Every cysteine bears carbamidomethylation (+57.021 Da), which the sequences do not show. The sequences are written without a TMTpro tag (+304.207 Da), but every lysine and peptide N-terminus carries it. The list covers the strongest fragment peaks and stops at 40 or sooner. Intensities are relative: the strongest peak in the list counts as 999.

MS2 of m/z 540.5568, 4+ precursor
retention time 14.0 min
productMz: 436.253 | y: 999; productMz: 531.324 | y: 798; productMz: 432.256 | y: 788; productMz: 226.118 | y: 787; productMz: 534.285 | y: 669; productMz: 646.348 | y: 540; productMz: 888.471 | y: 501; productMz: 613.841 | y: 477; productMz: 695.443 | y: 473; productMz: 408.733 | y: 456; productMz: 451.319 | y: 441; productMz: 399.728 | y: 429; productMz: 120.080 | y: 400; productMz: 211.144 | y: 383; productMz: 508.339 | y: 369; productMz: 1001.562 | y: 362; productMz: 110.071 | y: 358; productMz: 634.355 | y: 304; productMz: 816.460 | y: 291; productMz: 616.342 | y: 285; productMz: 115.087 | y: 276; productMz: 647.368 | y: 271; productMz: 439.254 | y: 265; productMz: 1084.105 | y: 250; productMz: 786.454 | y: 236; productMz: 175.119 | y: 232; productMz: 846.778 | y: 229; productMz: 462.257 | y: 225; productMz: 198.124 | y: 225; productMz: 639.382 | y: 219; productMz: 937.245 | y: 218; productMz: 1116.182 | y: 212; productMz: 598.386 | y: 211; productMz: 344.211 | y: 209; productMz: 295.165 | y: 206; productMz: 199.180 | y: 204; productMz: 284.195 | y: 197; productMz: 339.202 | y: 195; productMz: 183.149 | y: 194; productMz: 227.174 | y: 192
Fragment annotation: [(175.119, "y1"), (432.256, "y4"), (531.324, "y5"), (646.348, "y6"), (888.471, "y8"), (1001.562, "y9"), (613.841, "y11^2"), (436.253, "b1"), (634.355, "b3"), (616.342, "b3-18"), (816.460, "b5-18"), (339.202, "internal-PQL")]
Top candidate: MPTVTVPQLELDVGLSR
Conf.: 99%
Modified residues: only the fixed ones; Calculated mass: 2158.1992 Da; Bond coverage: 9 of 16; Source protein: Periaxin (PRX, Q9BXM0); Species: Homo sapiens; Measured neutral mass: 2158.198 Da; Stretches of unproven order: P2-T3, V4-V6, P7-Q8, E10-L11, G14-S16

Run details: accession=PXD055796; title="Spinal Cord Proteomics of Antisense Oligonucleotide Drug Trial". Origin (species): Homo sapiens. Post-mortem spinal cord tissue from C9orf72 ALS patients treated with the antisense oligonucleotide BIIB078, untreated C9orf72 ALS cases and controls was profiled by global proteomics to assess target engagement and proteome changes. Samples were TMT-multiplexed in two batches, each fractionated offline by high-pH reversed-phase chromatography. Sample details: run type: fraction series; material: spinal cord tissue; extract: high-pH reversed-phase peptide fraction; fraction: 06. enzyme=trypsin. Fragmentation by HCD; spectra measured on Orbitrap Astral.